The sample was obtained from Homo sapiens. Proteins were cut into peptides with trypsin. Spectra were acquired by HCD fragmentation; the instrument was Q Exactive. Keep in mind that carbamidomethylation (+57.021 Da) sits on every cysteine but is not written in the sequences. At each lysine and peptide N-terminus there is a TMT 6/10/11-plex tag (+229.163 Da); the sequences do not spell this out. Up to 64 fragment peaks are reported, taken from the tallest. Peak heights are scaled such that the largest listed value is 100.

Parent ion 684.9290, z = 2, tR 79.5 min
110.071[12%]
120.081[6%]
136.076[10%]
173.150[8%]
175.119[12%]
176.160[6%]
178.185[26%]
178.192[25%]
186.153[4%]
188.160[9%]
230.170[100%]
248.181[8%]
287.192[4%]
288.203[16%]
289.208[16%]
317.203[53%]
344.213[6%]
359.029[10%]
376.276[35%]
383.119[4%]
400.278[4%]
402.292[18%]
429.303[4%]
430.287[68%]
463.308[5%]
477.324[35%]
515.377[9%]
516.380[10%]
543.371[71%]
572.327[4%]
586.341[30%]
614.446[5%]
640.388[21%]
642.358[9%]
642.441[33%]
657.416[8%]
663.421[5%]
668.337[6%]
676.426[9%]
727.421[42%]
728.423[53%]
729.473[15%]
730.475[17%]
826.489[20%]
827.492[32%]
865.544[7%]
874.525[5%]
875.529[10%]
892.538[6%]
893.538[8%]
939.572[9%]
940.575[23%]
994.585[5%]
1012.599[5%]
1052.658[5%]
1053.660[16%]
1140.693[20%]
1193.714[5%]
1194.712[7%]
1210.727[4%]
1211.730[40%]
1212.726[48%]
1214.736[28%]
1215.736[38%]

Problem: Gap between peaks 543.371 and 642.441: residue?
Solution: The difference is 99.070, which corresponds to valine (V), residue mass 99.068.

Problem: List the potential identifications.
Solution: SLLVSYTK
Reliability: 0.99

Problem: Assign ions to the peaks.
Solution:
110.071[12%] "n/a"
120.081[6%] "n/a"
136.076[10%] "imm. Y"
173.150[8%] "n/a"
175.119[12%] "n/a"
176.160[6%] "n/a"
178.185[26%] "n/a"
178.192[25%] "n/a"
186.153[4%] "n/a"
188.160[9%] "n/a"
230.170[100%] "cleaved tag"
248.181[8%] "n/a"
287.192[4%] "n/a"
288.203[16%] "n/a"
289.208[16%] "a1"
317.203[53%] "b1"
344.213[6%] "n/a"
359.029[10%] "n/a"
376.276[35%] "y1"
383.119[4%] "n/a"
400.278[4%] "n/a"
402.292[18%] "a2"
429.303[4%] "n/a"
430.287[68%] "b2"
463.308[5%] "n/a"
477.324[35%] "y2"
515.377[9%] "a3"
516.380[10%] "n/a"
543.371[71%] "b3"
572.327[4%] "n/a"
586.341[30%] "n/a"
614.446[5%] "a4"
640.388[21%] "y3"
642.358[9%] "n/a"
642.441[33%] "b4"
657.416[8%] "n/a"
663.421[5%] "n/a"
668.337[6%] "n/a"
676.426[9%] "n/a"
727.421[42%] "y4"
728.423[53%] "n/a"
729.473[15%] "b5"
730.475[17%] "n/a"
826.489[20%] "y5"
827.492[32%] "n/a"
865.544[7%] "n/a"
874.525[5%] "b6-H2O"
875.529[10%] "n/a"
892.538[6%] "b6"
893.538[8%] "n/a"
939.572[9%] "y6"
940.575[23%] "n/a"
994.585[5%] "n/a"
1012.599[5%] "n/a"
1052.658[5%] "y7"
1053.660[16%] "n/a"
1140.693[20%] "n/a"
1193.714[5%] "n/a"
1194.712[7%] "n/a"
1210.727[4%] "n/a"
1211.730[40%] "n/a"
1212.726[48%] "n/a"
1214.736[28%] "n/a"
1215.736[38%] "n/a"

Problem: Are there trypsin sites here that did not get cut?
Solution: Zero.

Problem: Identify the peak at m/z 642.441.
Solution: The peak at m/z 642.441 belongs to b4, i.e. the first 4 residues (SLLV), charge 1+.